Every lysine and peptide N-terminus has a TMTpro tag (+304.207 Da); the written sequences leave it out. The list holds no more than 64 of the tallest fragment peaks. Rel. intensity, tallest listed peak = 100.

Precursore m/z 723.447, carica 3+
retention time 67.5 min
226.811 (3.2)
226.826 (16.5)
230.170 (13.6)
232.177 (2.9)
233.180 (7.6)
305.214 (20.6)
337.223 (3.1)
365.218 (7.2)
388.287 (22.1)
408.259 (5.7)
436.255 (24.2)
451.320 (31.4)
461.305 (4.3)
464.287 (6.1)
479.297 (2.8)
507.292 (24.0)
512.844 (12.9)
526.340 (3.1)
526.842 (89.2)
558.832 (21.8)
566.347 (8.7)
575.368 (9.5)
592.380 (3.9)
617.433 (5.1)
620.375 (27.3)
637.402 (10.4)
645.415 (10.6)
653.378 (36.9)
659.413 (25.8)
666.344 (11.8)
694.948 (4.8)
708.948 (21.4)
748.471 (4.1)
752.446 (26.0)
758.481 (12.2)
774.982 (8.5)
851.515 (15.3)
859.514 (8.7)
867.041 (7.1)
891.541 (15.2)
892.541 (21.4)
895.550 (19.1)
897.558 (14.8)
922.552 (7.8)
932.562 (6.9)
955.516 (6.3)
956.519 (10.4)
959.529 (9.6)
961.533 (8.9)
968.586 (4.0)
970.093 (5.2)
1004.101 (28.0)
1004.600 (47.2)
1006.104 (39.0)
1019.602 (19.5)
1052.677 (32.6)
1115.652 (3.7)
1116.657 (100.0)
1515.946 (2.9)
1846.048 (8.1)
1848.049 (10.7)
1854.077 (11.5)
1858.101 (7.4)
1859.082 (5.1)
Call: MALKPPAVVSDK 99%
Mods: only the fixed ones; Theoretical neutral mass: 2167.3220 Da; Matched intensity: 60%; Species: Bdellovibrio bacteriovorus; Observed mass: 2167.319 Da; Residues the ladder does not order: none
Peak annotations: 305.214 = cleaved tag | 365.218 = int(PPAV) | 408.259 = a1 | 436.255 = b1 | 451.320 = y1 | 464.287 = int(PPAVV) | 479.297 = a2 | 507.292 = b2 | 526.842 = b4++ | 558.832 = y8++ | 566.347 = y2 | 575.368 = b5++ | 592.380 = a3 | 617.433 = int(ALK) | 620.375 = b3 | 653.378 = y3 | 659.413 = b7++ | 708.948 = b8++ | 752.446 = y4 | 758.481 = b9++ | 774.982 = y9++ | 851.515 = y5 | 859.514 = b11++ | 867.041 = y11++ | 922.552 = y6 | 1019.602 = y7 | 1052.677 = b4 | 1116.657 = y8 | 1515.946 = b9

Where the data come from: The sample was prepared from Bdellovibrio bacteriovorus HD100. Experimental condition: strain: HD100 and K-12 MG1655; material: cell pellet; genotype: wild type; medium: Ca/HEPES buffer. The sample was digested using trypsin. Source instrument: Orbitrap Fusion Lumos.